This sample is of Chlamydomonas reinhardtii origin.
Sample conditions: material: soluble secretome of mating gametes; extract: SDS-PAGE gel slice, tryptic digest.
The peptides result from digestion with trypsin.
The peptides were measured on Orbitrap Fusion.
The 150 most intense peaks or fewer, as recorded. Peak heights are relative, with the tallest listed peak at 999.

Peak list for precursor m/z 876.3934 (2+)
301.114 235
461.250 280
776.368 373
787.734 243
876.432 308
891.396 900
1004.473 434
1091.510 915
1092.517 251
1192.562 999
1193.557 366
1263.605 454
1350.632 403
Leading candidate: ANDTSATSIDEWTGQR, probability 99%
Formula: C71H110N22O30
Monoisotopic mass: 1750.7758 Da
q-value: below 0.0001
Source protein: MIP18 family-like domain-containing protein (CHLRE_01g045902v5, A0A2K3E7Q4)
Residues: 467-482
Neutral mass: 1750.772 Da
Residues the ladder does not order: A1-D3, E11-W12, T13-R16
Matched peaks: y10 (1192.562), y9 (1091.510), y7 (891.396), y11 (1263.605), y8 (1004.473), y12 (1350.632), y6 (776.368), y10 M+1 (1193.557), y4 (461.250), y9 M+1 (1092.517), b3 (301.114)